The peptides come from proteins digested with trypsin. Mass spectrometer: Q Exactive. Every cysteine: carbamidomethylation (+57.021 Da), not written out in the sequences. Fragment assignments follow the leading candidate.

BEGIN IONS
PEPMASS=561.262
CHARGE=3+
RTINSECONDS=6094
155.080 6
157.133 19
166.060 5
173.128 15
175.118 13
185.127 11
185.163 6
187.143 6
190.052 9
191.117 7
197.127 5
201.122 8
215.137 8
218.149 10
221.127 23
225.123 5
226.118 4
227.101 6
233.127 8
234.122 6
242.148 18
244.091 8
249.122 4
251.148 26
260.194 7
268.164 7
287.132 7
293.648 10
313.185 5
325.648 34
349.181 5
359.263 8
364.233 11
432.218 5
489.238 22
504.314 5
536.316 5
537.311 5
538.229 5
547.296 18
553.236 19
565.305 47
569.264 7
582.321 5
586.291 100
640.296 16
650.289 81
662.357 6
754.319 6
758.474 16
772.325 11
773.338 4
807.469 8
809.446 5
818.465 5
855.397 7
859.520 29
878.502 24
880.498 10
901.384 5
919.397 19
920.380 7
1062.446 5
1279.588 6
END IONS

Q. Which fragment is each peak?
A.
mz,ion
175.118,y1
268.164,internal-IPG
293.648,y6-CH4SO 2+
325.648,y6 2+
349.181,y3
432.218,y4-CH4SO
489.238,y5-CH4SO
538.229,b4
553.236,y5
586.291,y6-CH4SO
650.289,y6
772.325,b6
855.397,b7-CH4SO
901.384,b7-H2O
919.397,b7

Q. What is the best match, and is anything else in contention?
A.
- M(ox)DKFFSFIPGM(ox)SSR, very high

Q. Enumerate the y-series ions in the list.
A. y1, y3, y5 and y6.

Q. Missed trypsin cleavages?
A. 1, C-terminal to K3.

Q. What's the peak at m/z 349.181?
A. m/z 349.181 represents y3, namely the last 3 residues (SSR), charge 1+.